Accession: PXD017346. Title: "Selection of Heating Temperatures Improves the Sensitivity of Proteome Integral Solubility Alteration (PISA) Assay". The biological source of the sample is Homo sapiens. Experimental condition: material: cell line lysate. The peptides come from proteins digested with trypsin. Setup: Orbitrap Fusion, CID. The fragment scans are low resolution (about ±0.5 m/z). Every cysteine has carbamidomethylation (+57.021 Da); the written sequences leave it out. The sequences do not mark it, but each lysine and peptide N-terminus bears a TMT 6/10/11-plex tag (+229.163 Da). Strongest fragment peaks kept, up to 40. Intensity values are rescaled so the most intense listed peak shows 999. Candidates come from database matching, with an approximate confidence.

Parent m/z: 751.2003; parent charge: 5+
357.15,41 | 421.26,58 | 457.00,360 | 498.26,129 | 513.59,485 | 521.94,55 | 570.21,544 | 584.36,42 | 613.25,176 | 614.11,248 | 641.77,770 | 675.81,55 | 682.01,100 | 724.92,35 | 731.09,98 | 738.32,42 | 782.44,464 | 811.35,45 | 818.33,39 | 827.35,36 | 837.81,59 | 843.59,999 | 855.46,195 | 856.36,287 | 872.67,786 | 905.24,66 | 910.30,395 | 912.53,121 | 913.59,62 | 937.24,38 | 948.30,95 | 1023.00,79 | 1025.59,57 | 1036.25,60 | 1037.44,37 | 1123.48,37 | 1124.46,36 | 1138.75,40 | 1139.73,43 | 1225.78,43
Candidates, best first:
- LAGLEQAILSPGQNSGNYFAPIPLEDHAENK (90%)
Modified residues: only the fixed ones; Theoretical neutral mass: 3750.9623 Da; Mass error: +0.8 ppm; Explained intensity: 33%; Bond coverage: 8 of 30; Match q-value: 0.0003; Measured neutral mass: 3750.965 Da; Order taken from the database: L1-L4, E5-A7, P11-N17, Y18-I22, P23-D26, H27-K31
Labelled peaks: y5 = 827.35; y9(2+) = 641.77; y14(2+) = 937.24; b4 = 584.36; b7 = 912.53; b7(2+) = 457.00; b8 = 1025.59; b8(2+) = 513.59; b9 = 1138.75; b10 = 1225.78; b10(2+) = 613.25; y13(2+) or b15(2+) = 855.46; b7+i = 913.59